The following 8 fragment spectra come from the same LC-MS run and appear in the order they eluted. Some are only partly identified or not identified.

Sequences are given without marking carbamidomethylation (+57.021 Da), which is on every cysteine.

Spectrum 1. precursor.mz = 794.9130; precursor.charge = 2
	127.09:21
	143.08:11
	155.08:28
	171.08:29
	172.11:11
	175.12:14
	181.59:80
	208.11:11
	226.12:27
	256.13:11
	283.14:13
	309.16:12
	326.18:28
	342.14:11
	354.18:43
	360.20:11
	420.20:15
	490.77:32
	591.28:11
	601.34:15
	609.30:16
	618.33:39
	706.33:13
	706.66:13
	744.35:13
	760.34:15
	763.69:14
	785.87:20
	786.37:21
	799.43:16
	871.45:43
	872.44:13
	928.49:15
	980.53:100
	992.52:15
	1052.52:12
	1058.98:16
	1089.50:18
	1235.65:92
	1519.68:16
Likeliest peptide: GPAGAPGTPGPQGIAGQR (high, 90%)
Intensity explained: 54%; Bond coverage: 8 of 17
Fragment annotation: y1+ (175.12) | y3+ (360.20) | y6+ (601.34) | y10+ (980.53) | y10++ (490.77) | y13+ (1235.65) | y13++ (618.33) | b2+ (155.08) | b3+ (226.12) | b4+ (283.14) | b5+ (354.18) | b8+ (609.30) | b3-H2O+ (208.11) | b8-H2O+ (591.28) | a2+ (127.09) | a5+ (326.18) | internal PGT (256.13)

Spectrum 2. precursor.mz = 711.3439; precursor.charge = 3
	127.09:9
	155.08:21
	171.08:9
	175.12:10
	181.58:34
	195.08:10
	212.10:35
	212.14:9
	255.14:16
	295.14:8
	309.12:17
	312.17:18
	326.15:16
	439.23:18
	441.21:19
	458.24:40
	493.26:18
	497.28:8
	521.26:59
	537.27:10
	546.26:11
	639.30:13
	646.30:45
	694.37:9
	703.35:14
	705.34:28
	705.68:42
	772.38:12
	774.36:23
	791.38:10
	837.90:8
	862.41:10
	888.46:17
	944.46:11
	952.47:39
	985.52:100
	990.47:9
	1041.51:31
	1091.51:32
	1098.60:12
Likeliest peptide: GAAGPP(ox)GPP(ox)GAAGTPGLQGMPGER (very low, 30%); alternatively another sequence or form (moderate, 70%)
Fragment annotation: y1+ (175.12) | y4+ (458.24) | y5++ (295.14) | y6+ (646.30) | y7+ (774.36) | y9+ (944.46) | y10+ (1041.51) | y10++ (521.26) | b11+ (862.41) | b13+ (990.47) | b14+ (1091.51) | y4-NH3+ (441.21) | p-H2O+++ (705.34) | internal GP-CO (127.09) | internal GP (155.08) | internal P(ox)G (171.08) | p-H2O+++ isotope (705.68)

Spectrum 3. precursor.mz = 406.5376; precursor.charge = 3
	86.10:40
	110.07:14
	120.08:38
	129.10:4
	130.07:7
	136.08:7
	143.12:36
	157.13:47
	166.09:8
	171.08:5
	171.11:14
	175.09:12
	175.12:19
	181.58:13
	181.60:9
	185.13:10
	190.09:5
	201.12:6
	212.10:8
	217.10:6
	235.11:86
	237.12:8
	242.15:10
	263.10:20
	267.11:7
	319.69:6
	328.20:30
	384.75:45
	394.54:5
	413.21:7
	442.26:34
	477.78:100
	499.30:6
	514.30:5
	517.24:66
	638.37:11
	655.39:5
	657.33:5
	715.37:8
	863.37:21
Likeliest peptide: AIGIGDMFHEK (low, 40%); alternatively another sequence or form (low, 60%)
Fragment annotation: y3+ (413.21) | y7+ (863.37) | y9++ (517.24) | b2+ (185.13) | b3+ (242.15) | y1-H2O+ (129.10) | a2+ (157.13) | imm L/I (86.10) | imm H (110.07) | imm F (120.08)

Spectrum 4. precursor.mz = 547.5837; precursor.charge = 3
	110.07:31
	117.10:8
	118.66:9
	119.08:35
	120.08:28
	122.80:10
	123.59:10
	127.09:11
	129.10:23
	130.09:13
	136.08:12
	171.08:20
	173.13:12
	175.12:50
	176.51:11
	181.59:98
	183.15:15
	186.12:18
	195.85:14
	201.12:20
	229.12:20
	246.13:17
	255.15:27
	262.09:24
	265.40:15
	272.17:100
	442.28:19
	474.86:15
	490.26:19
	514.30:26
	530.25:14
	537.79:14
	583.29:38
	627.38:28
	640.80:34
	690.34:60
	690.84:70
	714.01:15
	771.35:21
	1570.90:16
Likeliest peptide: TCVDINECLLEPR with a sodium ion in place of a proton (+21.982 Da) (unlocalised) (high, 90%)
Fragment annotation: y1+ (175.12) | y2+ (272.17) | y4+ (514.30) | y5+ (627.38) | y9++ (583.29) | y10++ (640.80) | y11++ (690.34) | b2+ (262.09) | y2-NH3+ (255.15) | y11++ isotope (690.84)

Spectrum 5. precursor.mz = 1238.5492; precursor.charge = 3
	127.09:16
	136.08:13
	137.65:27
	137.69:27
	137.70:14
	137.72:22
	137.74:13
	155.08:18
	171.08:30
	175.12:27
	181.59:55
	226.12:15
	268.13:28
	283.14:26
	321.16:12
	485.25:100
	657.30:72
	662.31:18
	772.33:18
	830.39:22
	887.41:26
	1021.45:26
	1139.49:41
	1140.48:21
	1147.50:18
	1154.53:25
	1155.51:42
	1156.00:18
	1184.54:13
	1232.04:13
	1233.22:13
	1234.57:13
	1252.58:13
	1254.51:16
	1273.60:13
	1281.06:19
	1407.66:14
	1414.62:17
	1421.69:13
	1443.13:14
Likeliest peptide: GPQGHQGPAGPP(ox)GPP(ox)GPPGPP(ox)GVSGGGYDFGYDGDFYR (very low, 20%); alternatively GPQGHQGPAGPP(ox)GPPGPP(ox)GPP(ox)GVSGGGYDFGYDGDFYR (very low, 20%); alternatively another sequence or form (low, 60%)
Fragment annotation under the best match: y1+ (175.12) | y3+ (485.25) | y5+ (657.30) | y6+ (772.33) | y9+ (1139.49) | y10+ (1254.51) | y19++ (1021.45) | y24++ (1232.04) | b2+ (155.08) | b3+ (283.14) | b7+ (662.31) | b9+ (830.39) | b10+ (887.41) | b13+ (1154.53) | y2-NH3+ (321.16) | b14-NH3+ (1234.57) | a2+ (127.09) | internal P(ox)G (171.08) | internal PQ (226.12) | internal GPP(ox) (268.13) | imm Y (136.08)

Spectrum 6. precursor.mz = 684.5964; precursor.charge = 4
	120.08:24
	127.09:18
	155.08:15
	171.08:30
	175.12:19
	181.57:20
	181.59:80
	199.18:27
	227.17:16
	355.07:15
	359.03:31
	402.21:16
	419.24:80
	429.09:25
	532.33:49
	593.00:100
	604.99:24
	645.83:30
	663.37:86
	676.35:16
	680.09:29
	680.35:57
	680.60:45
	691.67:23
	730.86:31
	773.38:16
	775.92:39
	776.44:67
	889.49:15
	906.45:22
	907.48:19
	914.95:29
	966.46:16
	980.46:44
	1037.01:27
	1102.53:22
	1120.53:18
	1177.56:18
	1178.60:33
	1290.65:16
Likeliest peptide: GPP(ox)GRP(ox)GLP(ox)GADGLP(ox)GPP(ox)GTMLMLPFR (very low, 30%); alternatively another sequence or form (moderate, 70%)
Fragment annotation: y1+ (175.12) | y3+ (419.24) | y4+ (532.33) | y5+ (663.37) | y6+ (776.44) | y7+ (907.48) | y10+ (1178.60) | b2+ (155.08) | b12+ (1120.53) | b13+ (1177.56) | b14+ (1290.65) | b14++ (645.83) | b16++ (730.86) | b20++ (914.95) | b21++ (980.46) | b22++ (1037.01) | b23++ (1102.53) | y3-NH3+ (402.21) | a2+ (127.09) | p-H2O++++ (680.09) | p-NH3++++ (680.35) | internal P(ox)G (171.08) | imm F (120.08) | p-NH3++++ isotope (680.60)

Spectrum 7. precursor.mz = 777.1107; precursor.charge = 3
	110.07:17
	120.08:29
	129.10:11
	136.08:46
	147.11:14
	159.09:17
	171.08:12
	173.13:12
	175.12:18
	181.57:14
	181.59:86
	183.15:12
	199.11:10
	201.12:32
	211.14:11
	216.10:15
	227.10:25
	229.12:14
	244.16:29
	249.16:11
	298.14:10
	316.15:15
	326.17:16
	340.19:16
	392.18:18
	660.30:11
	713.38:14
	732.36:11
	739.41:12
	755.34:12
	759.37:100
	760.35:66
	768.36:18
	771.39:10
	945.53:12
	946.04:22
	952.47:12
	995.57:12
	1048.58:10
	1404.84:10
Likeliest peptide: LPEVSEVAVPEVRLPEVQLPK via the M+1 peak (high, 85%); alternatively another sequence or form (very low, 15%)
Intensity explained: 16%; Bond coverage: 6 of 20
Fragment annotation: y1+ (147.11) | y2+ (244.16) | y12+ (1404.84) | y17++ (945.53) | b2+ (211.14) | b3+ (340.19) | y1-H2O+ (129.10) | a2+ (183.15) | y17++ isotope (946.04)

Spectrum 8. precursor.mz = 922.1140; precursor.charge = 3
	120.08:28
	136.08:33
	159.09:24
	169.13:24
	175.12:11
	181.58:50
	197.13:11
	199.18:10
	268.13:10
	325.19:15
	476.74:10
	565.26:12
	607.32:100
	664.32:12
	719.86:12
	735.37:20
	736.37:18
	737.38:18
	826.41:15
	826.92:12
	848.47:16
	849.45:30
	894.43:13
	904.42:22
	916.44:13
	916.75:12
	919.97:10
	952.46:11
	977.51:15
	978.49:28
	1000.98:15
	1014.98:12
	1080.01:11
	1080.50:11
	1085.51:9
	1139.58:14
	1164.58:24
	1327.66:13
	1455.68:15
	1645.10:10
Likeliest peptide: ASYSGVSLFSNPVQYWEIQ(deam)PSTFR (high, 90%)
Intensity explained: 57%; Bond coverage: 10 of 23
Fragment annotation: y1+ (175.12) | y5+ (607.32) | y6+ (736.37) | y7+ (849.45) | y8+ (978.49) | y9+ (1164.58) | y10++ (664.32) | y11+ (1455.68) | y13++ (826.41) | b6+ (565.26) | b9-H2O+ (894.43) | p-NH3+++ (916.44) | internal PV-CO (169.13) | internal PV (197.13) | internal PVQ (325.19) | imm F (120.08) | imm Y (136.08) | imm W (159.09)

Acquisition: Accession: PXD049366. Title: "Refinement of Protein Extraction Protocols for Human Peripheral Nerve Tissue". Organism: Homo sapiens. Experimental condition: material: sural nerve tissue, fresh frozen; extract: 8 M urea, Bioruptor sonication. Protein digestion was performed with trypsin. Fragmentation was carried out by HCD, with Orbitrap Eclipse as the instrument.